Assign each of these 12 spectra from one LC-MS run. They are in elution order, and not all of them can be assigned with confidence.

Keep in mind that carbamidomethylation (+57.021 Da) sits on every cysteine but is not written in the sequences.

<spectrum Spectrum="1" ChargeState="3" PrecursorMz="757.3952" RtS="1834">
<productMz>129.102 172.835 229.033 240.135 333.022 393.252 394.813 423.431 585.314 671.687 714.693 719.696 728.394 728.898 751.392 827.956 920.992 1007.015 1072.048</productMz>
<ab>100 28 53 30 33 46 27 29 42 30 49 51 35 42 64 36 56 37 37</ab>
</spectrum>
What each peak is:
240.135  b2-H2O
393.252  y6^2+
585.314  y10^2+
714.693  y20^3+
728.394  y13^2+
728.898  y13^2+ M+1
751.392  precursor-H2O^3+
827.956  y15^2+
920.992  y17^2+
1007.015  y19^2+
Top hit: KEGDGEAKSAKPGDDVRERII, 0.90

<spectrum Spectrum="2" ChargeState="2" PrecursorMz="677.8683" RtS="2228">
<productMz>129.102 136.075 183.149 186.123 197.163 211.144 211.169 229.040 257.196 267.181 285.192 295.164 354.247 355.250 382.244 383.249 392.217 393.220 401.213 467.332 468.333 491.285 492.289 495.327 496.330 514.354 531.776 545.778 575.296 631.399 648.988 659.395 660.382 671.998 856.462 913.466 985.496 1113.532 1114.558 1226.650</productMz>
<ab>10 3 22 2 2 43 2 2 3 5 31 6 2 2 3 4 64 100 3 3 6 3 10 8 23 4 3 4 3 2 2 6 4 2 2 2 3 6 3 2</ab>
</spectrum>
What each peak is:
401.213  y3
856.462  y7
985.496  y8
1113.532  y9
1226.650  y10
Top hit: KIQEENVIPRE, 0.90

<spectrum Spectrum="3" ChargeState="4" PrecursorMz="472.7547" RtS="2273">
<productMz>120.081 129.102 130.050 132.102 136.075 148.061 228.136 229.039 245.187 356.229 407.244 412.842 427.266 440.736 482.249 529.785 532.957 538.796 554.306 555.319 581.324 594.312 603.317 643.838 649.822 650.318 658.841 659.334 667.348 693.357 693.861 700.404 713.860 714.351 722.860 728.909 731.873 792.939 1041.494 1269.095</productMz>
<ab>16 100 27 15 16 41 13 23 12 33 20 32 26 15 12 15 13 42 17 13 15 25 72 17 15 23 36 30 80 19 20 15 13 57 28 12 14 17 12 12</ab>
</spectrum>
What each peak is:
120.081  b2-H2O^2+
130.050  y1-H2O
148.061  y1
228.136  internal QV
356.229  b3
427.266  b4
440.736  y15^4+
529.785  y9-H2O^2+
538.796  y9^2+
594.312  y10-H2O^2+
603.317  y10^2+
667.348  y11^2+
722.860  y12-NH3^2+
Top hit: KQVAQQEAERARFVVE, 0.90

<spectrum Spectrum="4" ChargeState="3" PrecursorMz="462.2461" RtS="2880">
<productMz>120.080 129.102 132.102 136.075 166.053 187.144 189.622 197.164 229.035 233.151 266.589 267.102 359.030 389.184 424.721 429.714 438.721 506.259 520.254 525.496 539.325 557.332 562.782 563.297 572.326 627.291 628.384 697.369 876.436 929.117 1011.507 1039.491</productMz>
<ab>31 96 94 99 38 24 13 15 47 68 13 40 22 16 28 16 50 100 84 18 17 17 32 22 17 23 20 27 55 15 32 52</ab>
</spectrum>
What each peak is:
132.102  y1
136.075  immonium Y
233.151  y2
389.184  b7^2+
429.714  b8-H2O^2+
438.721  b8^2+
520.254  b9^2+
876.436  b8
1011.507  a9
1039.491  b9
Top hit: KCRTSGSVYITL, 0.90

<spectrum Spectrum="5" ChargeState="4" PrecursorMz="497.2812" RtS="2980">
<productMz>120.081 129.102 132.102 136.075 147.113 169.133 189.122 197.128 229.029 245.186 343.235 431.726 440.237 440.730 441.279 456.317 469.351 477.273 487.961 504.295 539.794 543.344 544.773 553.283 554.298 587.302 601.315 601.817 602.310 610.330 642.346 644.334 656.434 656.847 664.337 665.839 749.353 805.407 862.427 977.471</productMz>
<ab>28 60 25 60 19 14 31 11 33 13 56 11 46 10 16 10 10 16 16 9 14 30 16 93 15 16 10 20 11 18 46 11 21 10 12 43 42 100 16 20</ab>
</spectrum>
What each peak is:
129.102  y1-H2O
147.113  y1
343.235  y3
431.726  b8-NH3^2+
440.237  b8^2+
441.279  y8^2+
456.317  y4
543.344  y5
544.773  b10-NH3^2+
553.283  b10^2+
601.817  b11^2+
656.434  y6
656.847  b12-H2O^2+
664.337  internal PSEPRP
665.839  b12^2+
862.427  b8-NH3
Top hit: KPSEPRPSPEPQISIPVK, 0.90

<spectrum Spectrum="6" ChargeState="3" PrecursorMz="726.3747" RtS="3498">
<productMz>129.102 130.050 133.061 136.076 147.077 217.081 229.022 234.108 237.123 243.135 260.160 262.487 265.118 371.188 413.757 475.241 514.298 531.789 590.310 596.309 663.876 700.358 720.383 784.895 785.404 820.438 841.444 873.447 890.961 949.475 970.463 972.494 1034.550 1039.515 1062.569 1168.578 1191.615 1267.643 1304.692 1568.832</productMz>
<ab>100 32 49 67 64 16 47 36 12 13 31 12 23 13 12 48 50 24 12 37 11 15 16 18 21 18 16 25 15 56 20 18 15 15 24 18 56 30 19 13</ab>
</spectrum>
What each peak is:
133.061  y1
136.076  immonium Y
217.081  y2-NH3
234.108  y2
514.298  b5
720.383  b13^2+
784.895  b14^2+
841.444  b15^2+
890.961  b16^2+
972.494  b17^2+
Top hit: KNSAIPSELNEKQELVYTN, 0.90

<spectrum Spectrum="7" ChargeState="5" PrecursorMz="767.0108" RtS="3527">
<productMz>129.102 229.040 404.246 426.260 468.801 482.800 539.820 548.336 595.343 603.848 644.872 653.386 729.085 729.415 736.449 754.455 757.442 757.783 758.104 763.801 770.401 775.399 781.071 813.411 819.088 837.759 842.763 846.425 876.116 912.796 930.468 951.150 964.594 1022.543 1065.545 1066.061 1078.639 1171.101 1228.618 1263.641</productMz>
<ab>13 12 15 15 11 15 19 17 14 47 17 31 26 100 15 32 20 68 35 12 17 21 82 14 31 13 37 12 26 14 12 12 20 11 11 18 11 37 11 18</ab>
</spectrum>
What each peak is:
426.260  b8^2+
482.800  b9^2+
539.820  b10^2+
595.343  b11-NH3^2+
603.848  b11^2+
644.872  b12-NH3^2+
653.386  b12^2+
736.449  b7-H2O
754.455  b7
781.071  y21^3+
819.088  y22^3+
842.763  y23^3+
964.594  b9
1065.545  y19^2+
1078.639  b10
1171.101  y21^2+
1263.641  y23^2+
Top hit: KPRTVATPLNQVANPNSAIFGGARPREEVVQKEQE, 0.90

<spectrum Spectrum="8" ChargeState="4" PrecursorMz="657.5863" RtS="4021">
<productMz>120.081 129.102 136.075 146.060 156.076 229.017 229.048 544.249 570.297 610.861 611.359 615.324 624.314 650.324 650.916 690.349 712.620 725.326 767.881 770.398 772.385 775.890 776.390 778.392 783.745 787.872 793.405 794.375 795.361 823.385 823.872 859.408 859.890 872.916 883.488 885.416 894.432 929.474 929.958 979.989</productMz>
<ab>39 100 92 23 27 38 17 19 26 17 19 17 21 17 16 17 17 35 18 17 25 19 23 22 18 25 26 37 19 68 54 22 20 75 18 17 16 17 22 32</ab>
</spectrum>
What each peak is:
120.081  immonium F
136.075  immonium Y
570.297  b6
787.872  y12^2+
823.385  y13^2+
872.916  y14^2+
883.488  b9
929.474  y15^2+
979.989  y16^2+
Top hit: KNAGQAVTIVAQYRPEEYSRFEA, 0.90

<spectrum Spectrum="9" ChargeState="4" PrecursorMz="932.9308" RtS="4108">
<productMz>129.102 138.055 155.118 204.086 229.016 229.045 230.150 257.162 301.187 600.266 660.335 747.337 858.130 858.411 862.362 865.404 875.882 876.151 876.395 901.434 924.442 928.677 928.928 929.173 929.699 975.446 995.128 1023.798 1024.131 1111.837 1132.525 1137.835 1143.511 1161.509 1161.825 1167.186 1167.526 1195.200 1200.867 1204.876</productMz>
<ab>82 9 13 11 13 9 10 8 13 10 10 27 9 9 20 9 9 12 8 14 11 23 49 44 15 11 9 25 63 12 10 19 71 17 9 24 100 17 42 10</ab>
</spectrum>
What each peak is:
230.150  b2
301.187  b3
600.266  y4
660.335  b6
747.337  y5
858.411  b15-NH3^2+
862.362  y6
928.677  precursor-NH3^4+
928.928  precursor-NH3^4+ M+1
929.173  precursor-NH3^4+ M+2
975.446  y7
1023.798  y23^3+
1024.131  y23^3+ M+1
1143.511  y26^3+
1161.509  y17-H2O^2+
1167.186  y27^3+
1200.867  y28^3+
Top hit: KTAPFDSRFPNQNQTRNCWQNYLDFHRCQ, 0.90

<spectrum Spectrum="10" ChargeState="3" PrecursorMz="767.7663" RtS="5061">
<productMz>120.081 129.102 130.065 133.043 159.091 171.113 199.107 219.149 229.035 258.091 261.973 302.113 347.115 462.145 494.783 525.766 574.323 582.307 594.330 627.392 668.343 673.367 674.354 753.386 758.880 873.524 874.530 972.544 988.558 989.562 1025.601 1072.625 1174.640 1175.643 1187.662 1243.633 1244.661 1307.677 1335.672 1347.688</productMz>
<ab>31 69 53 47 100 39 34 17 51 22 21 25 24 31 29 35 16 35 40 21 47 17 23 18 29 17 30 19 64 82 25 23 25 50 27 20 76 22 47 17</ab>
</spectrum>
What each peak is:
120.081  immonium F
525.766  b9^2+
582.307  b10^2+
1025.601  y9
Top hit: KLEESQPTHLIPPLPEKFVV, 0.60

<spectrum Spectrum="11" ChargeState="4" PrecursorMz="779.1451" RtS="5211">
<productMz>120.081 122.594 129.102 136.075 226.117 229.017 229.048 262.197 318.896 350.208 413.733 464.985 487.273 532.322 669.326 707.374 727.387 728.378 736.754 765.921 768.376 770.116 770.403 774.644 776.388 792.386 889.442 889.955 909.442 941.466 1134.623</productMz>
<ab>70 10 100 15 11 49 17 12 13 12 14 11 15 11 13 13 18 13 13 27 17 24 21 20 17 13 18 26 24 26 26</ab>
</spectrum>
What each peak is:
120.081  immonium F
136.075  immonium Y
413.733  b7^2+
487.273  b8^2+
532.322  y5
727.387  b6
765.921  y14^2+
774.644  precursor-H2O^4+
792.386  b13^2+
889.442  y16^2+
941.466  y25^3+
1134.623  y10
Top hit: KYRAAHVFFTDSCPDALFNELVKSRAA, 0.90

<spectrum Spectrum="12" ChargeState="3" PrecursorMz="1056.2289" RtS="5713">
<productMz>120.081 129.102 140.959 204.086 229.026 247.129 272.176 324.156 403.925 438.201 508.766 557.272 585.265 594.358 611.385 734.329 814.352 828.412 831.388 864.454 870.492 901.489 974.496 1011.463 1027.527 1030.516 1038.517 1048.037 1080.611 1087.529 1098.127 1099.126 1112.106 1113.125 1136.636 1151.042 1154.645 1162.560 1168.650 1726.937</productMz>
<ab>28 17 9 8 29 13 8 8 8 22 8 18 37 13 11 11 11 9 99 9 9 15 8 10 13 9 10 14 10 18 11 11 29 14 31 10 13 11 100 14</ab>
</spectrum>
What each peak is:
120.081  immonium F
247.129  y2
324.156  internal PPE
438.201  internal PPEN
585.265  internal PPENF
594.358  b5-NH3
611.385  b5
734.329  y6
814.352  y7-NH3
831.388  y7
1112.106  b20^2+
1168.650  b21^2+
Top hit: KLIQQPQNASM(ox)FVNRPALGILPPENFVE, 0.60

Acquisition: Sample species: Homo sapiens. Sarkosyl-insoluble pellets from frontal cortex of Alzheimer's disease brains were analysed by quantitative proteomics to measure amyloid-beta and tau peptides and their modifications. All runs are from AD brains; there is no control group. Sample conditions: material: frontal cortex; clinical group: Alzheimer's disease. Peptides were produced with Lys-N as the protease. Measured on Orbitrap Eclipse (HCD).